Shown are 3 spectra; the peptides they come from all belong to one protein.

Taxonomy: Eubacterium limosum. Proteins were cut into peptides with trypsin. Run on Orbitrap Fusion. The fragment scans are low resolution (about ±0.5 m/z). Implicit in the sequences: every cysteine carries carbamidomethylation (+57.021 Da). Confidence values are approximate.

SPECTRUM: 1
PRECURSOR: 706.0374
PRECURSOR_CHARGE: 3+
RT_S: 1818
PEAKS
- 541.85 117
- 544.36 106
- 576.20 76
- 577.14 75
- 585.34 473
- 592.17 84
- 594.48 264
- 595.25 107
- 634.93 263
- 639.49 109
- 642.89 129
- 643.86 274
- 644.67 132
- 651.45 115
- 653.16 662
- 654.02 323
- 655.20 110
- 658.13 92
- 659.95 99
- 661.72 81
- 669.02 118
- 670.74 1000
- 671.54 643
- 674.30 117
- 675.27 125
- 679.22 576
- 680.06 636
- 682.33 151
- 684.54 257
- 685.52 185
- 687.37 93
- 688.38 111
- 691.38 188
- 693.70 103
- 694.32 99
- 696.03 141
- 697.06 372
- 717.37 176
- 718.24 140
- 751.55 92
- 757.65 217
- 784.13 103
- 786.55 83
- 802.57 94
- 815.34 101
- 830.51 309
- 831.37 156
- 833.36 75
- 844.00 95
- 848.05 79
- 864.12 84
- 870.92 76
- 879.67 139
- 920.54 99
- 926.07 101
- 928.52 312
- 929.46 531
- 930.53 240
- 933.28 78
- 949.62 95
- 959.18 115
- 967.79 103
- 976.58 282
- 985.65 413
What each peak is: 717.37 = y6+, 830.51 = y7+ +I, 929.46 = y8+ +V, 594.48 = b12++, 643.86 = b13++ +V, 757.65 = b15++ +IN, 879.67 = b17++ +DE, 985.65 = b19++ +VI, 831.37 = y7+ isotope, 930.53 = y8+ isotope
Candidates, best first:
  TVHGAETFASSVVINDEVIK [almost certain]

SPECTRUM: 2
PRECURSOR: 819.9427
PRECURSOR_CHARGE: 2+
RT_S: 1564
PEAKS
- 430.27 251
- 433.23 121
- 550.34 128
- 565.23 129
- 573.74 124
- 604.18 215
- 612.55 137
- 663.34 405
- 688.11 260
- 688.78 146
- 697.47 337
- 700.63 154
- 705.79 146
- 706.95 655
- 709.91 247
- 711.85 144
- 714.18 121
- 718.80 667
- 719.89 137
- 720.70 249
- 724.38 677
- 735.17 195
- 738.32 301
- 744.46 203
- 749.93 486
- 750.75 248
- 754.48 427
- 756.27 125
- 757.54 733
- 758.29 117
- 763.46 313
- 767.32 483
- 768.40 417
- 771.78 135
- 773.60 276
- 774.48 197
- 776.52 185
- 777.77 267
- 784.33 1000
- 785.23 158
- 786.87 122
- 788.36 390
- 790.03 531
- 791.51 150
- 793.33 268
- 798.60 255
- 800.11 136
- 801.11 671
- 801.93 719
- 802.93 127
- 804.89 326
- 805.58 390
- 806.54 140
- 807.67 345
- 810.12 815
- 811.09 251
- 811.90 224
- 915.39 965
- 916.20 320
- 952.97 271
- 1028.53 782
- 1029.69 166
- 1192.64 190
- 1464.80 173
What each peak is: 430.27 = y4+, 744.46 = y8+, 915.39 = y10+ +GN, 1028.53 = y11+ +L, 663.34 = y13++ +CH, 706.95 = y14++ +S, 724.38 = b6+, 1464.80 = b15+, 1192.64 = b12-NH3+, 763.46 = y15++ or b7-H2O+, 916.20 = y10+ isotope, 1029.69 = y11+ isotope
Candidates, best first:
  LISCHLGNGASVAAIR [almost certain]

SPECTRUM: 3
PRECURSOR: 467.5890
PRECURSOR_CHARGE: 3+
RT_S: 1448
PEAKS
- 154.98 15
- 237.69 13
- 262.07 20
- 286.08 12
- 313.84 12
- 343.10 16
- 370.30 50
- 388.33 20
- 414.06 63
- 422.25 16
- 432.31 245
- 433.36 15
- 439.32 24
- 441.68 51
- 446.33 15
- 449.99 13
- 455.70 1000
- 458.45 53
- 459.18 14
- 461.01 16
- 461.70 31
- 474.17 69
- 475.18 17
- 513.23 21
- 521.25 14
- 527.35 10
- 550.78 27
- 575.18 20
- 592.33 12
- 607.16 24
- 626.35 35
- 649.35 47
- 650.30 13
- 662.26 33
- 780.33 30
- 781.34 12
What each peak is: 474.17 = y4+, 662.26 = y6+ +ST, 414.06 = b4+, 626.35 = b6+ +LV, 370.30 = b7++ +I, 513.23 = b10++ +STP, 455.70 = b9-H2O++ or b9-NH3++, 461.70 = precursor-H2O+++, 475.18 = y4+ isotope
Candidates, best first:
  RGEALVISTPDSR [almost certain]

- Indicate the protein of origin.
  Acetate kinase (ackA, A0AAC9QVB0).

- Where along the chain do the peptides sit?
  TVHGAETFASSVVINDEVIK (92-111), LISCHLGNGASVAAIR (204-219), RGEALVISTPDSR (361-373).

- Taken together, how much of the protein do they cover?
  In residues: 49 of 396, or 12%.